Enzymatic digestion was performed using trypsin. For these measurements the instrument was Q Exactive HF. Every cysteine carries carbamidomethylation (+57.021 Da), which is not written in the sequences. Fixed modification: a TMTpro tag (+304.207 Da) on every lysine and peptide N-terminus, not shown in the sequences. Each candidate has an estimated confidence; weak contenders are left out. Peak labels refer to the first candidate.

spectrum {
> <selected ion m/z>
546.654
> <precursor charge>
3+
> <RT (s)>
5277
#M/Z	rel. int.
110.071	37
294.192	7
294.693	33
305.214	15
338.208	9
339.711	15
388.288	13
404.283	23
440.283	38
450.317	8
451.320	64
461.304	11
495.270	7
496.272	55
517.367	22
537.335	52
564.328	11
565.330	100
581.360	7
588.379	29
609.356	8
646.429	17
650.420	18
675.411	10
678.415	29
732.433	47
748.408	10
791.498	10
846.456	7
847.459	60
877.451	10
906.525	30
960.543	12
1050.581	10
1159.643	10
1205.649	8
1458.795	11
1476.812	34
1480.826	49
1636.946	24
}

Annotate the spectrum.
565.330 is b2+ | 451.320 is y1+ | 847.459 is y5+ | 537.335 is a2+ | 732.433 is y4+ | 110.071 is imm H | 294.693 is y2++ | 906.525 is b5+ | 588.379 is y2+ | 678.415 is b3+ | 650.420 is a3+ | 305.214 is cleaved tag | 960.543 is y6+ | 1050.581 is b7+ | 675.411 is y3+ | 791.498 is b4+ | 338.208 is y3++

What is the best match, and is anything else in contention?
PYLIDGSHK, 99%

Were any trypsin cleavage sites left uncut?
None present.

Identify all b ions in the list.
b2, b3, b4, b5 and b7.

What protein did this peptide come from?
Glutathione S-transferase Mu 2 (Gstm2, P08010), residues 61 to 69; it is shared, with other genes numbering 5.